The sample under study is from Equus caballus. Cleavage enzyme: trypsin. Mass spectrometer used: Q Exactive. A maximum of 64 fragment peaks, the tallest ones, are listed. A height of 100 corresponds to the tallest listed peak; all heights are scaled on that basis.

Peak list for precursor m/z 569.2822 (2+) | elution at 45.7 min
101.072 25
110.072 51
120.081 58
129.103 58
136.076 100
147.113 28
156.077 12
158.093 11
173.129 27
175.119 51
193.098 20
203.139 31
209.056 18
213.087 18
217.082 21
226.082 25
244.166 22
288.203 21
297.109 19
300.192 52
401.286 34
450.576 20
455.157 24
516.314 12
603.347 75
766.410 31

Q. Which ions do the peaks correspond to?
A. {"175.12": "y1", "288.20": "y2", "401.29": "y3", "516.31": "y4", "603.35": "y5", "766.41": "y6", "158.09": "y1-17", "226.08": "b2-18", "101.07": "Q immonium", "136.08": "Y immonium"}

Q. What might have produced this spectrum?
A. ENQYSDLLR
Estimated confidence: high

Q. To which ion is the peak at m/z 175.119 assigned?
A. m/z 175.119 is due to y1, that is, the last residue (R), charge 1+.

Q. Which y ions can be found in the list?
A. y1, y2, y3, y4, y5 and y6.

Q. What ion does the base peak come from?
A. The ion Y immonium gives the peak at m/z 136.076; it corresponds to the immonium ion of tyrosine.

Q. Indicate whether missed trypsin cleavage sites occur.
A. The peptide contains none.